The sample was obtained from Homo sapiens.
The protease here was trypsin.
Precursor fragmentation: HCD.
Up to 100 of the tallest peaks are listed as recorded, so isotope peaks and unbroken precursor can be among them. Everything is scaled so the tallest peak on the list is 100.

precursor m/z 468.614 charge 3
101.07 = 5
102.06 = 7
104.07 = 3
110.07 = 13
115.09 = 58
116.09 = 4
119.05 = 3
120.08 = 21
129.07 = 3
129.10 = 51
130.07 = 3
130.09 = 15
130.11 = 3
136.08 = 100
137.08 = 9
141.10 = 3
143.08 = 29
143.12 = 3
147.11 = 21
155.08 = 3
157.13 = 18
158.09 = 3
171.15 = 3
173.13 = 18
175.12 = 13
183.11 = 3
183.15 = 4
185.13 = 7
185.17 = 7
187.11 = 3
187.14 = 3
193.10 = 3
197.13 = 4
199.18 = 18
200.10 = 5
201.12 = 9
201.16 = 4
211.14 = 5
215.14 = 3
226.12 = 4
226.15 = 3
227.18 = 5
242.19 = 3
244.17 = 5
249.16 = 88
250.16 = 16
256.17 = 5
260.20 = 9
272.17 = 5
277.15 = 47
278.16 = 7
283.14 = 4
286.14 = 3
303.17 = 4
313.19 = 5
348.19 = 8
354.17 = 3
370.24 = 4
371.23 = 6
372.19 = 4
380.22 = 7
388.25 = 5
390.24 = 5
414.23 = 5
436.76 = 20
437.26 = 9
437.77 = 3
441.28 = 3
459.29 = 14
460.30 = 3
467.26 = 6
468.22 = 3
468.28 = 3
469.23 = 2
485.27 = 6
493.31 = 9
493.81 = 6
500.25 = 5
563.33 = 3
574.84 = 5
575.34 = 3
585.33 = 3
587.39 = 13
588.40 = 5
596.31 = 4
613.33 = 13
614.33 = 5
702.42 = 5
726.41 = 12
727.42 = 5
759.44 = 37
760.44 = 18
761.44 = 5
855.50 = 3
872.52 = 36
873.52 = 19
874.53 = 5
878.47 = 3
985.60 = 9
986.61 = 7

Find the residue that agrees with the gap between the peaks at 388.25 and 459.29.
With a residue mass of 71.04, alanine (A) matches the gap of 71.04.

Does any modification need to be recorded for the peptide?
The answer is no.

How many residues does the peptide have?
It contains 13 residues.

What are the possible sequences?
AALYILGDKAQLK
Confidence: 99%

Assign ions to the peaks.
imm(Q): 101.07
a2+: 115.09
a2+ M+1: 116.09
y1-H2O+: 129.10
y1-NH3+: 130.09
y1-H2O+ M+1: 130.11
imm(Y): 136.08
imm(Y) M+1: 137.08
b2+: 143.08
y1+: 147.11
internal AL-CO: 157.13
internal AL: 185.13
internal IL-CO: 199.18
internal AQ: 200.10
internal IL: 227.18
y2-H2O+: 242.19
internal LY-CO: 249.16
internal LY-CO M+1: 250.16
b3+: 256.17
y2+: 260.20
internal LY: 277.15
internal LY M+1: 278.16
internal LGD: 286.14
internal AQL: 313.19
internal ALY: 348.19
y3-H2O+: 370.24
y3-NH3+: 371.23
internal GDKA: 372.19
y7++: 380.22
y3+: 388.25
internal LYI: 390.24
internal LGDK: 414.23
y8++: 436.76
y8++ M+1: 437.26
y8++ M+2: 437.77
y4-H2O+: 441.28
y4+: 459.29
y4+ M+1: 460.30
y9++: 493.31
y9++ M+1: 493.81
y10++: 574.84
y10++ M+1: 575.34
y5+: 587.39
y5+ M+1: 588.40
b7+: 702.42
y7+: 759.44
y7+ M+1: 760.44
y7+ M+2: 761.44
y8-NH3+: 855.50
y8+: 872.52
y8+ M+1: 873.52
y8+ M+2: 874.53
y9+: 985.60
y9+ M+1: 986.61

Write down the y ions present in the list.
y1, y2, y3, y4, y5, y7, y8, y9 and y10.

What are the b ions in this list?
b2, b3 and b7.

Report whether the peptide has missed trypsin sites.
missed=1; after K9.